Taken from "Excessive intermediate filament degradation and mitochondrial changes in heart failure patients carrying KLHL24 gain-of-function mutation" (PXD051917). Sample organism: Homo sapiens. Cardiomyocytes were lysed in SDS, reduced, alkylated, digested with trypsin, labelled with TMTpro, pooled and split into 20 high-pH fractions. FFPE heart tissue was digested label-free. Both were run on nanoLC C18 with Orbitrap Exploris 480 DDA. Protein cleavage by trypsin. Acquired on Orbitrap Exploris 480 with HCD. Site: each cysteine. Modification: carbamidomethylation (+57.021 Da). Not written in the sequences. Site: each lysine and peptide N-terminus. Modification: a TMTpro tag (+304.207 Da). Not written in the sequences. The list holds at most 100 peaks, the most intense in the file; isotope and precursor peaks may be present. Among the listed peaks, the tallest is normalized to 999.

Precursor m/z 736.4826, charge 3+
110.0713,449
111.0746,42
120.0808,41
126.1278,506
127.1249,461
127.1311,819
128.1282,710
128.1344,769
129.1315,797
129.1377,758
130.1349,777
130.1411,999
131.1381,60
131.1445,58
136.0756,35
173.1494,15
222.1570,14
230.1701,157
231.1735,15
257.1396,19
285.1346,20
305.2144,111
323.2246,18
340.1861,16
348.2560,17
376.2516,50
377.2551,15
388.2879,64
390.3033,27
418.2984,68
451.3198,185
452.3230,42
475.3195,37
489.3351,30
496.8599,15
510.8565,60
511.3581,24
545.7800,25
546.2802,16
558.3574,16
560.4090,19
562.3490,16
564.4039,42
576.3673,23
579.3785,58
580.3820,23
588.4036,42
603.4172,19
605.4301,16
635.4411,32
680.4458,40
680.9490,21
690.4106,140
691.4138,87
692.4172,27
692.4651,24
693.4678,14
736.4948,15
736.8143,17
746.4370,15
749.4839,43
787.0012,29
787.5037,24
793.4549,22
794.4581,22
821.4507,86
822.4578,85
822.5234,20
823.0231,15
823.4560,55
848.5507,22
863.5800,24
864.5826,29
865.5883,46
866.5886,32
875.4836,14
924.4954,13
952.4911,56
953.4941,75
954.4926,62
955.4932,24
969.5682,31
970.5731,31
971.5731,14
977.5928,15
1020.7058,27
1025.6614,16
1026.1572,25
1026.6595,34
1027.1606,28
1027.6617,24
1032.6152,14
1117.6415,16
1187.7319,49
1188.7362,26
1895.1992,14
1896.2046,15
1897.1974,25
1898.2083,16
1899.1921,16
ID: LGLKPLEVNAIK, 99%
Modifications: only the fixed ones
Intensity explained: 76%
Bonds covered: 10 of 11
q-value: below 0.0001
Species: Homo sapiens
Matched peaks: reporter ion (130.1411), reporter ion (127.1311), reporter ion (129.1315), reporter ion (130.1349), reporter ion (128.1344), reporter ion (129.1377), reporter ion (128.1282), reporter ion (126.1278), reporter ion (127.1249), y1 (451.3198), tag ion (305.2144), b1 (418.2984), b4^2 (510.8565), reporter ion (131.1381), reporter ion (131.1445), y8 (1187.7319), y4 (749.4839), y1 iso1 (452.3230), b3 (588.4036), y2 (564.4039), b7^2 (680.4458), b2 (475.3195), y3 (635.4411), b9^2 (787.0012), b4 (1020.7058), a1 (390.3033), y8 iso1 (1188.7362), b9^2 iso1 (787.5037), b4^2 iso1 (511.3581), y5 (848.5507), b7^2 iso1 (680.9490), b10^2 (822.5234), a3 (560.4090), GLK internal (603.4172), PLE internal (340.1861), y6 (977.5928), b10^2 iso1 (823.0231)
Probably co-isolated: ALSNMMHFGGYIQK (3+), giving b2 (489.3351), b3 (576.3673), y2 (579.3785), b4 (690.4106), y3 (692.4651), b5 (821.4507), b6 (952.4911), y6 (969.5682)